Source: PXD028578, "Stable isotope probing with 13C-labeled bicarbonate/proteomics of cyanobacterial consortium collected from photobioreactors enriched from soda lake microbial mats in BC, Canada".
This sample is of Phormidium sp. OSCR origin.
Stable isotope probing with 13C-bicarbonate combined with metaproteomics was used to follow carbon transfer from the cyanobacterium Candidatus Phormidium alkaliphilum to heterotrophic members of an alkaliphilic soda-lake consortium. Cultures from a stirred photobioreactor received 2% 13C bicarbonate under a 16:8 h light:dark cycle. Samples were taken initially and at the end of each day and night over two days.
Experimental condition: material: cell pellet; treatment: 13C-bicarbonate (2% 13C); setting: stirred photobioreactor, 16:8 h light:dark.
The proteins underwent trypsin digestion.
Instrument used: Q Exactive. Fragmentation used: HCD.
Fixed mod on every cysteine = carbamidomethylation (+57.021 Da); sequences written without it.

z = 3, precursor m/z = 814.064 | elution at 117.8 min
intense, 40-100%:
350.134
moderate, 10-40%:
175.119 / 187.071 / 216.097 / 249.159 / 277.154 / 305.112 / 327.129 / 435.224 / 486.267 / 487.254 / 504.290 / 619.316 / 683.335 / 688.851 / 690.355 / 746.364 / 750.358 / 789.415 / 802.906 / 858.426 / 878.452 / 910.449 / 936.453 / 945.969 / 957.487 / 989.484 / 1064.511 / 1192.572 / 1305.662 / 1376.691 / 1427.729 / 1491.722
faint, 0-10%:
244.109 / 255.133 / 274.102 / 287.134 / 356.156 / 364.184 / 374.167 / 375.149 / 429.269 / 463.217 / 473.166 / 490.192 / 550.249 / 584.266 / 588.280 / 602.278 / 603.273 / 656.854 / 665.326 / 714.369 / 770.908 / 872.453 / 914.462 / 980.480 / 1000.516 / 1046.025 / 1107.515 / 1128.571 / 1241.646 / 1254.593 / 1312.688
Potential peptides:
#1 GEYLSASQLDALQQM(+15.99)VADSNKR | 0.99
Molecular formula: C101H166N30O38S; Monoisotopic mass: 2439.1700 Da; Measured neutral mass: 2439.170 Da
What each peak is: y1 (175.119), b2 (187.071), internal-SQ (216.097), internal-YL-CO (249.159), internal-ADS (274.102), internal-YL (277.154), internal-ASQ (287.134), b3 (350.134), internal-YLS (364.184), internal-SASQ (374.167), a4 (435.224), b4 (463.217), y4 (504.290), b5 (550.249), y10-NH3²⁺ (588.280), b6-H2O (603.273), y5 (619.316), y12-CH4SO²⁺ (656.854), y12²⁺ (688.851), y6 (690.355), y13-CH4SO²⁺ (714.369), y13²⁺ (746.364), y14-CH4SO²⁺ (770.908), y7 (789.415), y14²⁺ (802.906), y15-NH3²⁺ (858.426), y8-CH4SO (872.453), y16-CH4SO²⁺ (878.452), y16²⁺ (910.449), y8 (936.453), y17²⁺ (945.969), y18-CH4SO²⁺ (957.487), y18-H2O²⁺ (980.480), y18²⁺ (989.484), y9-CH4SO (1000.516), y19²⁺ (1046.025), y9 (1064.511), y10-CH4SO (1128.571), y10 (1192.572), y11 (1305.662), y12-CH4SO (1312.688), y13-CH4SO (1427.729), y13 (1491.722)